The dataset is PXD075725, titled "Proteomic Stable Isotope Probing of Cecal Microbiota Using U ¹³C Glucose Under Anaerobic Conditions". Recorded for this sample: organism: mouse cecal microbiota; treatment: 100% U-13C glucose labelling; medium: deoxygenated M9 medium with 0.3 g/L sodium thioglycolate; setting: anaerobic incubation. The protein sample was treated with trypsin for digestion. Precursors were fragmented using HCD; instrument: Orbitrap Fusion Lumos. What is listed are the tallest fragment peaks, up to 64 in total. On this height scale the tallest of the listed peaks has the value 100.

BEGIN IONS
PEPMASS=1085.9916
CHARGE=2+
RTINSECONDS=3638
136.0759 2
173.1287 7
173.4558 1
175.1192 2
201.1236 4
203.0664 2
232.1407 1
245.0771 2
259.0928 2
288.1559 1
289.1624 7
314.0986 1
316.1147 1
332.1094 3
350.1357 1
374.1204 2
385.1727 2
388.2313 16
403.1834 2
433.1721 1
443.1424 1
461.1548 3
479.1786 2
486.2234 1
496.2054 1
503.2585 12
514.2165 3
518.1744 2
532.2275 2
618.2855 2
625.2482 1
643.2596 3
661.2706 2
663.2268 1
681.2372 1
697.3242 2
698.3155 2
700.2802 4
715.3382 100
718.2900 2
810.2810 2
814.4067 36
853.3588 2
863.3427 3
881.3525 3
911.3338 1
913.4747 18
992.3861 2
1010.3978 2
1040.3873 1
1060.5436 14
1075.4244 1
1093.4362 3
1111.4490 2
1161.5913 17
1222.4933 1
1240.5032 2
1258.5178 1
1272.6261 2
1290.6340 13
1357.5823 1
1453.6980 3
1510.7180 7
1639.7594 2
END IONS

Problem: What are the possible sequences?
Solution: SLSDEEGYETFVVPDDVGGR
Reliability: almost certain

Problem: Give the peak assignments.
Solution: 715.3382 (y7), 814.4067 (y8), 913.4747 (y9), 1161.5913 (y11), 388.2313 (y4), 1060.5436 (y10), 1290.6340 (y12), 503.2585 (y5), 289.1624 (y3), 1510.7180 (y14), 173.1287 (a2), 201.1236 (b2), 700.2802 (b7-18), 332.1094 (int SDE), 643.2596 (b6-18), 881.3525 (b8), 863.3427 (b8-18), 1453.6980 (y13), 514.2165 (b5-18), 1093.4362 (b10-18), 461.1548 (int SDEE), 1010.3978 (b9), 698.3155 (y7-17), 175.1192 (y1), 203.0664 (int SD), 259.0928 (int EE), 532.2275 (b5), 661.2706 (b6), 992.3861 (b9-18), 374.1204 (int DEE), 1240.5032 (b11-18), 403.1834 (b4), 1272.6261 (y12-18), 618.2855 (y6), 718.2900 (b7), 136.0759 (imm. Y), 245.0771 (int DE), 1639.7594 (y15), 385.1727 (b4-18), 1111.4490 (b10), 479.1786 (int EEGY), 853.3588 (a8), 697.3242 (y7-18), 232.1407 (y2), 288.1559 (b3), 316.1147 (int EEG), 1357.5823 (b12), 1258.5178 (b11), 350.1357 (int EGY), 314.0986 (int SDE-18)

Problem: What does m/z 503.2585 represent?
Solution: m/z 503.2585 is y5: the last 5 residues (DVGGR), charge 1+.